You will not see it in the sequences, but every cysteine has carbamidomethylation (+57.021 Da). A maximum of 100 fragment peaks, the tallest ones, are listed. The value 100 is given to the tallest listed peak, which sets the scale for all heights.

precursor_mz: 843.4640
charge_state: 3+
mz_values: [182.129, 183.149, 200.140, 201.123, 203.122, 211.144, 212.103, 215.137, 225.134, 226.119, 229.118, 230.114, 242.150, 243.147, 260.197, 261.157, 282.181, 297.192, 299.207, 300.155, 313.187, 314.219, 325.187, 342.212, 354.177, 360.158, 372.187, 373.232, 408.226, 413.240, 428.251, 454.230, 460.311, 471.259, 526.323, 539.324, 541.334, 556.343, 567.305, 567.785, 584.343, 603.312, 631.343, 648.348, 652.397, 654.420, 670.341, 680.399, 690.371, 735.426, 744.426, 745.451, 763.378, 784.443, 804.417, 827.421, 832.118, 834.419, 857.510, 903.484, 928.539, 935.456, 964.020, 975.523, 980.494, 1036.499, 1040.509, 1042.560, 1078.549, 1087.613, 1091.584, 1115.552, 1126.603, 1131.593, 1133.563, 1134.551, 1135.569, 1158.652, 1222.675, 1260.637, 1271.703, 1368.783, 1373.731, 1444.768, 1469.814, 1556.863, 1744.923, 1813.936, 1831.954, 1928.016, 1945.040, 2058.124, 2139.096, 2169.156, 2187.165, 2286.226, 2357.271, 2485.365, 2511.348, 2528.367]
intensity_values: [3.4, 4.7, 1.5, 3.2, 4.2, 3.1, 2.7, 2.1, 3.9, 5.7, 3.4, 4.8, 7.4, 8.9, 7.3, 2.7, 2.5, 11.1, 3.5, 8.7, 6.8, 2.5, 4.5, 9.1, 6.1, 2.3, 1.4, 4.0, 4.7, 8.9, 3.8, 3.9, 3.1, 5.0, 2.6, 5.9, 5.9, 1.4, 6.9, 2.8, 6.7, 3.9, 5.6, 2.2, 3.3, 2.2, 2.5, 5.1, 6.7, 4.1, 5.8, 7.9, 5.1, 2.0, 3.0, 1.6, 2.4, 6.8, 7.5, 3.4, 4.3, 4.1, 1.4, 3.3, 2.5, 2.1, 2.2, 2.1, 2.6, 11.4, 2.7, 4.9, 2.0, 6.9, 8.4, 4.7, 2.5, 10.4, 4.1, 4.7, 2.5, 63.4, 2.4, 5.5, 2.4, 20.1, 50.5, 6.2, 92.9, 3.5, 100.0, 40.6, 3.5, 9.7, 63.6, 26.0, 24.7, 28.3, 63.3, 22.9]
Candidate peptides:
1. [+43.0058]-KAVEILSGMSTPLALNDRESLLK, probability 0.85
Modified residues: carbamylation on the N-terminus; Theoretical neutral mass: 2527.3680 Da; Precursor error: +0.9 ppm; Explained intensity: 69%; Cleavages seen: 16 of 22; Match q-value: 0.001; Protein: T-complex protein 1 subunit delta (NEMVEDRAFT_v1g176357, A7T288); Protein positions: 89-111; Species: Nematostella vectensis
Assigned peaks:
1945.040	y18
1831.954	y17
2187.165	y20
1368.783	y12
1744.923	y16
2058.124	y19
2286.226	y21
2357.271	y22
2528.367	parent
1556.863	y14
1087.613	y9
1158.652	y10
2169.156	y20-18
342.212	b3
413.240	int(AVEI)
243.147	b2
300.155	int(AVE)
745.451	y6
260.197	y2
567.305	b5-17
584.343	b5
1813.936	y17-18
226.119	b2-17
680.399	b6-17
471.259	b4
183.149	int(PL-28)
325.187	b3-17
735.426	y13^2
373.232	y6^2
454.230	b4-17
225.134	b2-18
1928.016	y18-17
2139.096	b20-17
229.118	int(VE)
201.123	int(LS)
460.311	y4
211.144	int(PL)
1078.549	b20^2
282.181	int(PLA)
314.219	a3
1469.814	y13
1126.603	b21-17^2
784.443	b7
556.343	a5
964.020	y18-18^2

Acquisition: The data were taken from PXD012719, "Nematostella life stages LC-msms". The sample comes from Nematostella vectensis. Peptides were generated by digestion with trypsin. Spectra were acquired on Q Exactive. The software merged each recognised isotope cluster into one peak at charge 1.